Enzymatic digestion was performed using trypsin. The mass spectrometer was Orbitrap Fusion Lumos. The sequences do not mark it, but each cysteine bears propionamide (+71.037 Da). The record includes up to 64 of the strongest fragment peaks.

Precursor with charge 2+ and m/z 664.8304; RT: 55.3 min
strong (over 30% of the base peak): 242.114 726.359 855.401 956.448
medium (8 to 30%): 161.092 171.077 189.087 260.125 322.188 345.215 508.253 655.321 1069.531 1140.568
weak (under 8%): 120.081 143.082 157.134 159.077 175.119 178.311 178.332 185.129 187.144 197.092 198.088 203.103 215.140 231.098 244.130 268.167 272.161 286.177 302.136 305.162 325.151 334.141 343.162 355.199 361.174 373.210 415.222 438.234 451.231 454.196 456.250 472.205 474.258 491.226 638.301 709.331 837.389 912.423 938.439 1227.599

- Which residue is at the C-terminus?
  Arginine (R)

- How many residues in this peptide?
  12 amino acid residues.

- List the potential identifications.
  TSAITEAFGEFR
Certainty: very strong

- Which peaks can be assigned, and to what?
  175.12 [y1] | 322.19 [y2] | 451.23 [y3] | 508.25 [y4] | 655.32 [y5] | 726.36 [y6] | 855.40 [y7] | 956.45 [y8] | 1069.53 [y9] | 1140.57 [y10] | 1227.60 [y11] | 189.09 [b2] | 260.13 [b3] | 373.21 [b4] | 474.26 [b5] | 305.16 [y2-NH3] | 491.23 [y4-NH3] | 638.30 [y5-NH3] | 709.33 [y6-NH3] | 837.39 [y7-H2O] | 938.44 [y8-H2O] | 171.08 [b2-H2O] | 242.11 [b3-H2O] | 355.20 [b4-H2O] | 456.25 [b5-H2O] | 161.09 [a2] | 345.22 [a4] | 157.13 [internal-AI-CO] | 159.08 [internal-SA] | 185.13 [internal-AI] | 187.14 [internal-IT-CO] | 203.10 [internal-TE-CO] | 215.14 [internal-IT] | 231.10 [internal-TE] | 268.17 [internal-AIT-H2O] | 272.16 [internal-SAI] | 286.18 [internal-AIT] | 302.14 [internal-TEA] | 334.14 [internal-FGE] | 415.22 [internal-AITE] | 120.08 [imm F]

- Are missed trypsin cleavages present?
  Missed cleavages: none.

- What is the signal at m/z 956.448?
  It is y8 at m/z 956.448: the last 8 residues (TEAFGEFR), charge 1+.

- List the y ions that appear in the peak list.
  y1, y2, y3, y4, y5, y6, y7, y8, y9, y10 and y11.

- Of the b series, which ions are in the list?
  b2, b3, b4 and b5.